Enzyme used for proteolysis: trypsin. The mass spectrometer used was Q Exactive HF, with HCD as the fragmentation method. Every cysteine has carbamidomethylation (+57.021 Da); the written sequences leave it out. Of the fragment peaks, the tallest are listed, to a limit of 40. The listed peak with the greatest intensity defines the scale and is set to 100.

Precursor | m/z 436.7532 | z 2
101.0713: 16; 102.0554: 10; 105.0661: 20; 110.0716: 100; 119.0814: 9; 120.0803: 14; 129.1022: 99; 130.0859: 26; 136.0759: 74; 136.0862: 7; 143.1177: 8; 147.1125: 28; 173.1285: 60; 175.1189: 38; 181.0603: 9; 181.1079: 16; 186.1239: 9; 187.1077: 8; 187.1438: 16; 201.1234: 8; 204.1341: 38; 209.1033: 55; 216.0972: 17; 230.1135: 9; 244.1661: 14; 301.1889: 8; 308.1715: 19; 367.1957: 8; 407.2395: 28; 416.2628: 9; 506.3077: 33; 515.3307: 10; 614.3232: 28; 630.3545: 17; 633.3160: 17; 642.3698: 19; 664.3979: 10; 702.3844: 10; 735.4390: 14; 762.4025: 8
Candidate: HAVVVYGK (confident, 99%)
Chemical formula: C41H65N11O10
Monoisotopic mass: 871.4916 Da
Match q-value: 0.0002
Residues the ladder does not order: none
What each peak is: {"110.0716": "Imm-H", "129.1022": "y1-H2O", "130.0859": "y1-NH3", "136.0759": "Imm-Y", "147.1125": "y1", "181.1079": "a2", "186.1239": "y2-H2O", "187.1077": "y2-NH3", "204.1341": "y2", "209.1033": "b2", "308.1715": "b3", "367.1957": "y3", "407.2395": "b4", "506.3077": "b5", "664.3979": "y6", "735.4390": "y7"}